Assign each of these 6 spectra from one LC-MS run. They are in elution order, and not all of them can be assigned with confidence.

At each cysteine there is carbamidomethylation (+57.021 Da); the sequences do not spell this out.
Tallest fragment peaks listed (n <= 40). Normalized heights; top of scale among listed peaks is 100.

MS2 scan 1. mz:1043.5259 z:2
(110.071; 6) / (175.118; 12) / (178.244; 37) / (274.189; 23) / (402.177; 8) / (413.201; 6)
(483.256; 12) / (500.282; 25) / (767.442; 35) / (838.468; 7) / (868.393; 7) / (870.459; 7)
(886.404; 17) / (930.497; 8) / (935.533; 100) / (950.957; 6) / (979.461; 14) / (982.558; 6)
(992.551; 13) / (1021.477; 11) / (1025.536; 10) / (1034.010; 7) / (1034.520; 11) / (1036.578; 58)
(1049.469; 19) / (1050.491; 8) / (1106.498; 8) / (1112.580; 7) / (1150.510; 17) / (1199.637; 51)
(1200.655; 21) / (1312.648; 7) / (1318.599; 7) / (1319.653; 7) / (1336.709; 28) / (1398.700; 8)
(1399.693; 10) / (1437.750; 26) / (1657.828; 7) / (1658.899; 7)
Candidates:
1) ALNEGYTHYTPAPGLPEVR picked at isotope +1, near certain, 99%
Annotated peaks:
110.071  Imm-H
175.118  y1
274.189  y2
402.177  internal YTH
483.256  y4-NH3
500.282  y4
767.442  y7
838.468  y8
868.393  b8-H2O
886.404  b8
935.533  y9
950.957  y17++
1021.477  a9
1034.010  parent-H2O++
1034.520  parent-NH3++
1036.578  y10
1049.469  b9
1150.510  b10
1199.637  y11
1318.599  b12
1319.653  y12-NH3
1336.709  y12
1437.750  y13
1657.828  y15

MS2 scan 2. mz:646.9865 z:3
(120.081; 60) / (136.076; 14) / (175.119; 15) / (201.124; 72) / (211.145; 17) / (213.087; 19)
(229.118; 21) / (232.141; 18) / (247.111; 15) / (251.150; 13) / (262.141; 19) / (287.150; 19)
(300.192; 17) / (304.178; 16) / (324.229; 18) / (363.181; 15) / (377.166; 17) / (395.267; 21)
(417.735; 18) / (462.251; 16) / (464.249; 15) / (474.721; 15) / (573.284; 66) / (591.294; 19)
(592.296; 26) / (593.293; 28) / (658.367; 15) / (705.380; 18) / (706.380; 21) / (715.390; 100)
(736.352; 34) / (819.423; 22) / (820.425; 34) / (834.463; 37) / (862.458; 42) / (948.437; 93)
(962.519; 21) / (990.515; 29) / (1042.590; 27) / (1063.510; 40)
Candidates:
1) FRPSIGGFQPDYPVDDK picked at isotope +1, near certain, 99%
Annotated peaks:
120.081  Imm-F
136.076  Imm-Y
201.124  internal SI
213.087  internal PD
262.141  y2
287.150  y5++
304.178  b2
377.166  y3
474.721  y8++
573.284  y5
593.293  b11-NH3++
658.367  b6
715.390  b7
736.352  y6
834.463  a8
862.458  b8
948.437  y8
962.519  a9
990.515  b9

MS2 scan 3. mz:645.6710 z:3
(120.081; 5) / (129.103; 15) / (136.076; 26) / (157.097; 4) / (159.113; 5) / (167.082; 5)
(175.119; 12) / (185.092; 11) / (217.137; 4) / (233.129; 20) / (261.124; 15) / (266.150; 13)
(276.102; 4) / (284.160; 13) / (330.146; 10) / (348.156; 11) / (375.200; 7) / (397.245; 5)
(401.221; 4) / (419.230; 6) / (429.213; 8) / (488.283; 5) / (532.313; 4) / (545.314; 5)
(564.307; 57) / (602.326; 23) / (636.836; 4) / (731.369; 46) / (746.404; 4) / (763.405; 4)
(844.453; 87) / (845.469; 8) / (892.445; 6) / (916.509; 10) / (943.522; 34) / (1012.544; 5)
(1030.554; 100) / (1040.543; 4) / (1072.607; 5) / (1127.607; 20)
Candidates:
1) LKPGEEQFLELEM(ox)GVAK picked at isotope +1, toss-up, 50%
Annotated peaks:
120.081  Imm-F
129.103  y1-H2O
159.113  y3++
763.405  y7
892.445  y8

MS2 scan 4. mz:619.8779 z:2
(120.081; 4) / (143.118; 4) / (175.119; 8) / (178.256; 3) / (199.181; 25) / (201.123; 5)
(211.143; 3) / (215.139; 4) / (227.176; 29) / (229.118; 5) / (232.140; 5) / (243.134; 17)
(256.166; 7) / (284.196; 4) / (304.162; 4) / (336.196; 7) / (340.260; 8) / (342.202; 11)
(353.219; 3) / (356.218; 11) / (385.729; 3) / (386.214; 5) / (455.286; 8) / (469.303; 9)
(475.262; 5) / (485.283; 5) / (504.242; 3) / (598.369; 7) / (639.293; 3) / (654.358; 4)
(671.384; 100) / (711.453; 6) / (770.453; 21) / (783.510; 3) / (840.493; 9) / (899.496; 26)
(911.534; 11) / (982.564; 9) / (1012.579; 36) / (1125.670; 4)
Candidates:
1) ILLEVPVGVSGR, near certain, 99%
Annotated peaks:
175.119  y1
199.181  a2
201.123  internal EV-CO
215.139  internal LE-CO
227.176  b2
229.118  internal EV
232.140  y2
243.134  internal LE
256.166  internal VGV
336.196  y7++
340.260  b3
342.202  internal LEV
353.219  internal VPVG
356.218  internal LLE
385.729  y8++
455.286  internal LLEV
469.303  b4
475.262  y5
654.358  y7-NH3
671.384  y7
770.453  y8
899.496  y9
1012.579  y10
1125.670  y11

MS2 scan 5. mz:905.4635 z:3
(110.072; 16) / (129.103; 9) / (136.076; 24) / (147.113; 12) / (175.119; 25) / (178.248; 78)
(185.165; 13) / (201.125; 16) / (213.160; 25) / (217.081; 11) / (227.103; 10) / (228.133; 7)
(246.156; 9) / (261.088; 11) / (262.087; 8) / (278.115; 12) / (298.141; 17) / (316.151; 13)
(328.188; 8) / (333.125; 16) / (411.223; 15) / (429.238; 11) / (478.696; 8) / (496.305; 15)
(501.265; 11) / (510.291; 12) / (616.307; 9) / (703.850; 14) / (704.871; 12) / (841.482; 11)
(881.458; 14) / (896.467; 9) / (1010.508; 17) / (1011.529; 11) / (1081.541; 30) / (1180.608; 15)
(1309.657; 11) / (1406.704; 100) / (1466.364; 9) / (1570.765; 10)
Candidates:
1) LVDTVVAIM(ox)GGAYPEVAEQQEHIAR picked at isotope +2, near certain, 99%
Annotated peaks:
110.072  Imm-H
136.076  Imm-Y
175.119  y1
185.165  a2
201.125  internal TV
213.160  b2
217.081  internal DT
227.103  internal PE
246.156  y2
262.087  internal M(ox)GG
298.141  internal VDT-H2O
316.151  internal VDT
328.188  b3
333.125  internal M(ox)GGA
411.223  b4-H2O
429.238  b4
496.305  y4
510.291  b5-H2O
703.850  y12++
881.458  y7
1010.508  y8
1081.541  y9
1180.608  y10
1309.657  y11
1406.704  y12

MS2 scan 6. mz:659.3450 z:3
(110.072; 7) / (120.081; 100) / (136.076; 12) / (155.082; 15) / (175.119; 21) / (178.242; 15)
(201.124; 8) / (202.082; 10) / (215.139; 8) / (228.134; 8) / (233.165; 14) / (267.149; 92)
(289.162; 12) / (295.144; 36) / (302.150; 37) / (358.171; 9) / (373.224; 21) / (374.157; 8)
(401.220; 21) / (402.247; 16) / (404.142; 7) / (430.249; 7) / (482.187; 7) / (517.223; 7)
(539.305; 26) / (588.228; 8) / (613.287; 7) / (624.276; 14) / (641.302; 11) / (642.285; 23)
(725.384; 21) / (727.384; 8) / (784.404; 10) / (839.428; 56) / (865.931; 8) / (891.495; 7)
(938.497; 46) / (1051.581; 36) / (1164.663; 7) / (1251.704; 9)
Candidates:
1) FFINSDSLLVNWHLNR picked at isotope +1, near certain, 99%
Annotated peaks:
110.072  Imm-H
120.081  Imm-F
175.119  y1
201.124  internal SL
202.082  internal NS
228.134  internal IN
267.149  a2
289.162  y2
295.144  b2
402.247  y3
404.142  internal NSDS
539.305  y4
725.384  y5
727.384  y12++
784.404  y13++
839.428  y6
938.497  y7
1051.581  y8
1164.663  y9
1251.704  y10

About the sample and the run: Organism(s): Moorella thermoacetica ATCC 39073. The sample: strain: ATCC 39073. Digestion protease: trypsin. MS instrument: Orbitrap Fusion Lumos | fragmentation: HCD.